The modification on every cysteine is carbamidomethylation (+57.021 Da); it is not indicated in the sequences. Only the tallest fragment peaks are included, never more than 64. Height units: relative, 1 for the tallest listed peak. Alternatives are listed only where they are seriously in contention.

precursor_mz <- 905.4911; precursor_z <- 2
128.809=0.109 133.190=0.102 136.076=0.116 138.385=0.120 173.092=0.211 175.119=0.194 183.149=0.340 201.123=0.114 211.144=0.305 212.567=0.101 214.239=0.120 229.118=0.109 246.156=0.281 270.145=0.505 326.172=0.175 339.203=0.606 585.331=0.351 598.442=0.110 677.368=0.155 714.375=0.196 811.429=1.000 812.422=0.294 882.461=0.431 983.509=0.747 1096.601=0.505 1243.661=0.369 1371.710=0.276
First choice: DLPIQFLTAPEPLEAR - 99%
Chemical formula: C83H132N20O25
Share of listed intensity explained: 87%
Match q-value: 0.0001
Protein match: Ribophorin II C-terminal domain-containing protein (ASPBRDRAFT_44099, A0A1L9UHW2)
Position in protein: 119-134
Observed mass: 1808.968 Da
Ions assigned: 173.092 [int. TA] | 175.119 [y1] | 183.149 [int. LP-CO] | 201.123 [a2] | 211.144 [int. LP] | 229.118 [b2] | 246.156 [y2] | 270.145 [int. TAP] | 326.172 [b3] | 339.203 [int. PIQ] | 585.331 [y5] | 677.368 [y12-H2O^2+] | 714.375 [b6] | 811.429 [y7] | 882.461 [y8] | 983.509 [y9] | 1096.601 [b10] | 1243.661 [y11] | 1371.710 [y12]

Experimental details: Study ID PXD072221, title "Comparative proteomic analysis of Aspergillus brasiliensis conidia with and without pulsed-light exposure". Organism(s): Aspergillus brasiliensis CBS 101740. Sample details: strain: CBS 101740; material: conidia; treatment: pulsed light; dose: 1.24 J/cm2. The digesting enzyme was trypsin. What were the spectra measured on? Q Exactive HF.